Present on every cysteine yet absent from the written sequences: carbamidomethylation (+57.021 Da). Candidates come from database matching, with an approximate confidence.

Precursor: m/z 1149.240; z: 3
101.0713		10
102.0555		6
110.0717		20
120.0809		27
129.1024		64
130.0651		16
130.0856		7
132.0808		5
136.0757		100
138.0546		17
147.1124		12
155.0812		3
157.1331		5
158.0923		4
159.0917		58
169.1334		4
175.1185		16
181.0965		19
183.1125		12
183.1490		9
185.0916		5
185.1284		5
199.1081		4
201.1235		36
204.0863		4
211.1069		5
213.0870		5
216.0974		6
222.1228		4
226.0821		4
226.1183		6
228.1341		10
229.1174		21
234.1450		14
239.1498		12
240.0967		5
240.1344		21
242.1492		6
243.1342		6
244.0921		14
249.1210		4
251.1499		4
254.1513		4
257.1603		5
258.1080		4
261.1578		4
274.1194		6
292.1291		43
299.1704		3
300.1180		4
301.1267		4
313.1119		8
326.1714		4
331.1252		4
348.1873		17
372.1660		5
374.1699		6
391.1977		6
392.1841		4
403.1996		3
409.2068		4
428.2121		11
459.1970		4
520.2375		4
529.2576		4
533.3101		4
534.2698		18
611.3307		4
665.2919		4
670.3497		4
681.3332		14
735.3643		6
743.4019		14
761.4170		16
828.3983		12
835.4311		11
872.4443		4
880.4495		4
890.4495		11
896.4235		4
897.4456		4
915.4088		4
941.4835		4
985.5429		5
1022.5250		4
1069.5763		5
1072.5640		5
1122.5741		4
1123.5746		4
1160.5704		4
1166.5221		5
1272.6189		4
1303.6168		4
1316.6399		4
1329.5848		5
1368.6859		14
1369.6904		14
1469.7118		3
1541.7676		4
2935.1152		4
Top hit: EVYQKIETVNESWNALATPSDKLFFWNSK as its M+1 isotope - 60%; else EVYQKIETVN[Deamidated]ESWNALATPSDKLFFWNSK - 15%; else EVYQKIETVNESWN[Deamidated]ALATPSDKLFFWNSK - 10%
From protein: Cytoplasmic aconitate hydratase (ACO1, P21399) | Location: 611-639 | Protein's organism: Homo sapiens | Measured neutral mass: 3444.698 Da (M+1 peak)
Matched peaks (top candidate):
ion	m/z
y1	147.1124
y2	234.1450
y3	348.1873
y4	534.2698
y5	681.3332
y6	828.3983
y7	941.4835
y8	1069.5763
y11	1368.6859
y12++	735.3643
b2	229.1174
b3	392.1841
b4	520.2375
b6	761.4170
b7	890.4495
b15++	896.4235
y1-H2O	129.1024
y1-NH3	130.0856
b2-H2O	211.1069
b3-H2O	374.1699
b6-H2O	743.4019
b7-H2O	872.4443
b9-H2O	1072.5640
b11-NH3	1316.6399
a1	102.0555
a2	201.1235
AL-CO internal	157.1331
TP-H2O internal	181.0965
PS internal	185.0916
AL internal	185.1284
TP internal	199.1081
NE-CO internal	216.0974
NE-H2O internal	226.0821
IE internal	243.1342
NE internal	244.0921
QK internal	257.1603
LF internal	261.1578
SW internal	274.1194
YQ internal	292.1291
NAL internal	299.1704
PSD internal	300.1180
WN internal	301.1267
NES-H2O internal	313.1119
NES internal	331.1252
WNA internal	372.1660
VYQ internal	391.1977
PSDK internal	428.2121
SWNA internal	459.1970
YQKI internal	533.3101
imm Q	101.0713
imm F	120.0809
imm Y	136.0757
imm W	159.0917
y11 M+1	1369.6904

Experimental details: Taxon: Homo sapiens. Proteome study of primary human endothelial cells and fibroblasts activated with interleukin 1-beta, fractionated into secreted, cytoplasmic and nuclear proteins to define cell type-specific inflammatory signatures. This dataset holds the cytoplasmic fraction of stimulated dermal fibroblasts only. Recorded for this sample: material: primary fibroblasts; treatment: interleukin 1-beta; extract: cytoplasmic fraction; method: Q Exactive, data-dependent, label-free. Proteins were subjected to digestion with trypsin. How were the ions fragmented? By HCD.